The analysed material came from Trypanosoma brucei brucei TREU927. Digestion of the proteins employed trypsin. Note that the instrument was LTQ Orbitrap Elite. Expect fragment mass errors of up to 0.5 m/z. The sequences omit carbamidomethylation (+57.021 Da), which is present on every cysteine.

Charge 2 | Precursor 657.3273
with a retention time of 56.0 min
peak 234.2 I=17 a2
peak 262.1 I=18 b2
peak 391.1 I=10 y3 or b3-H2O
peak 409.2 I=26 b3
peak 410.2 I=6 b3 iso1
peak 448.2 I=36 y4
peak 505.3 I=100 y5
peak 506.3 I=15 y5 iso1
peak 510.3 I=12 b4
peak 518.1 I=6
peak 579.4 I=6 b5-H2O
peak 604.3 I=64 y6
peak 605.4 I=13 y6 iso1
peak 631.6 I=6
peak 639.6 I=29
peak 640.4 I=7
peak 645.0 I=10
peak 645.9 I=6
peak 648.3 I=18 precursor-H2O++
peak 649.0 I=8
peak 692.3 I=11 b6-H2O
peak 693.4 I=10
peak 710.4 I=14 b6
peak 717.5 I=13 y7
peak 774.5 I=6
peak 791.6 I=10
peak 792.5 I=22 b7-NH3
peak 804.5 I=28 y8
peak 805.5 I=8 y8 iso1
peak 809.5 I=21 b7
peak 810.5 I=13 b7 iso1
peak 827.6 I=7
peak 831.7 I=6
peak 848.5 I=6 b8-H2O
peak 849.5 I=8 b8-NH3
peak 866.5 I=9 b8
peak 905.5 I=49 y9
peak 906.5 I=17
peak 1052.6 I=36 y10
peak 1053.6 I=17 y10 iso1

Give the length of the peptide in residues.
12 residues in total.

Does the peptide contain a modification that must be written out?
No reportable modification.

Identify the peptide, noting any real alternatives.
1. NFFTSLVGGSER (confident, 99%)

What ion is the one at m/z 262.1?
That peak, m/z 262.1, is b2: the first 2 residues (NF), charge 1+.